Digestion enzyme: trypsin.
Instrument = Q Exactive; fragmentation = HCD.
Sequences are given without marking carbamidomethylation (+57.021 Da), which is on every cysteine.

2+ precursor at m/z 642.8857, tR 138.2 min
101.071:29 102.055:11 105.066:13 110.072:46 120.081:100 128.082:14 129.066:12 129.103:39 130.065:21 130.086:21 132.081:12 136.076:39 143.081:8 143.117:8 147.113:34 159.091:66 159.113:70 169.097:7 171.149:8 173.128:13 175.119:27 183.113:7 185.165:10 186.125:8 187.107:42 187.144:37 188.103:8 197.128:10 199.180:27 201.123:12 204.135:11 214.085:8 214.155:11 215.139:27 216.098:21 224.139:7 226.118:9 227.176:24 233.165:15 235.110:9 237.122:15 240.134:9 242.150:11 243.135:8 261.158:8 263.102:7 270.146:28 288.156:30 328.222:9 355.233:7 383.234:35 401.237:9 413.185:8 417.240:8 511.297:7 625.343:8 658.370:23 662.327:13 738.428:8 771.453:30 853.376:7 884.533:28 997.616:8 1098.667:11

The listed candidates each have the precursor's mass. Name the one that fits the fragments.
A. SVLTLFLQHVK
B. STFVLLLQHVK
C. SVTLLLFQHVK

Choose C, SVTLLLFQHVK. Matched b and y ions by option: 8 for A, 3 for B and 11 for C.

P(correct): 99%
Identified fragments: immonium F at 120.08, a(2) at 159.11, immonium H at 110.07, b(2) at 187.11, y(1)-H2O at 129.10, int. TL-CO at 187.14, y(3) at 383.23, y(1) at 147.11, y(6) at 771.45, b(3) at 288.16, immonium Q at 101.07, y(7) at 884.53, b(3)-H2O at 270.15, int. LL-CO at 199.18, int. TL at 215.14, int. LL at 227.18, y(5) at 658.37, y(1)-NH3 at 130.09, int. LF-CO at 233.17, int. VT-CO at 173.13, int. VT at 201.12, y(9) at 1098.67, int. TL-H2O at 197.13, b(4) at 401.24, int. TLL at 328.22, y(8) at 997.62, int. LF at 261.16, int. VT-H2O at 183.11, b(2)-H2O at 169.10, y(4) at 511.30